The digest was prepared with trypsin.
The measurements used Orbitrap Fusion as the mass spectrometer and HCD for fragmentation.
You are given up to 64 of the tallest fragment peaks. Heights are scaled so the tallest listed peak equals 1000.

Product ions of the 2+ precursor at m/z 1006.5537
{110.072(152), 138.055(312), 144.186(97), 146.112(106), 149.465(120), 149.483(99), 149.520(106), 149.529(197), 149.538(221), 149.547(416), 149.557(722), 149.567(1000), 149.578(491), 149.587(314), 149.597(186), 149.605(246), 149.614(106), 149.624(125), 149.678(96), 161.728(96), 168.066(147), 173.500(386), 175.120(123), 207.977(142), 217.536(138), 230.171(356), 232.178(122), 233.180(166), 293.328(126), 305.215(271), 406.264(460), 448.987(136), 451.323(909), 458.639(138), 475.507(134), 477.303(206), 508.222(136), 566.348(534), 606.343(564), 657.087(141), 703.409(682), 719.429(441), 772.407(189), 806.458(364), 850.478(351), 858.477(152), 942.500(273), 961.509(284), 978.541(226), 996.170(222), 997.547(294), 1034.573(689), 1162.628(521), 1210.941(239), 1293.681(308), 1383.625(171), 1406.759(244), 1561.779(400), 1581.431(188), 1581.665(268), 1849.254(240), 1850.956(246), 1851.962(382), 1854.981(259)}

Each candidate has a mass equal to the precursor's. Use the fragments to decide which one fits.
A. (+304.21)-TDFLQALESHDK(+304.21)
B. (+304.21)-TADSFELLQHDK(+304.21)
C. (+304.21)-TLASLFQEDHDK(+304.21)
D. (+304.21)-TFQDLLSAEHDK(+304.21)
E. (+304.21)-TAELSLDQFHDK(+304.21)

Choice E, (+304.21)-TAELSLDQFHDK(+304.21). Totals of matched b and y ions: 5 for A, 6 for B, 5 for C, 5 for D and 15 for E.

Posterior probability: 99%
Fragment matches: 451.323 y1, 566.348 y2, 703.409 y3, 850.478 y4, 978.541 y5, 1293.681 y8, 1406.759 y9, 406.264 b1, 477.303 b2, 606.343 b3, 719.429 b4, 806.458 b5, 1034.573 b7, 1162.628 b8, 1561.779 b11, 961.509 y5-NH3, 997.547 precursor-H2O(2+), 110.072 imm. H, 305.215 intact tag